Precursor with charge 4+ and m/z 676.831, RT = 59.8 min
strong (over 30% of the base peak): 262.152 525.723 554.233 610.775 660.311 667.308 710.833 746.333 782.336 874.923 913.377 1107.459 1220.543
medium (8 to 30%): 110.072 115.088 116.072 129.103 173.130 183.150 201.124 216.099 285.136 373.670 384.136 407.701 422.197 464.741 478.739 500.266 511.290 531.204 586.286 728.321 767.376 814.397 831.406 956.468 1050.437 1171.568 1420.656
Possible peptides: {"SKFHMDPLSGAITVIGHMDFEESR": 0.99}
Calculated mass: 2703.2785 Da; Bonds covered: 15 of 23; Neutral mass: 2703.295 Da; Stretches of unproven order: S1-H4, M5-D6, G10-A11, F20-E22, S23-R24
Annotation: y_9 1107.459; y_12²⁺ 710.833; y_7 913.377; y_16²⁺ 874.923; b_6 746.333; y_10 1220.543; y_10²⁺ 610.775; y_5 667.308; y_9²⁺ 554.233; y_6 782.336; y_2 262.152; y_11²⁺ 660.311; y_8²⁺ 525.723; y_8 1050.437; b_8²⁺ 478.739; y_13²⁺ 767.376; b_6²⁺ 373.670; b_11²⁺ 586.286; internal FHMD 531.204; y_15²⁺ 831.406; b_7²⁺ 422.197; b_11 1171.568; b_6-H2O 728.321; internal LS-CO 173.130; internal SGA 216.099; y_12 1420.656; b_8 956.468; internal LS 201.124; Imm-H 110.072; internal FH 285.136; internal HMD 384.136; b_4 500.266

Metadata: Sample: Homo sapiens. The proteins were cleaved with trypsin. Fragmentation method: HCD.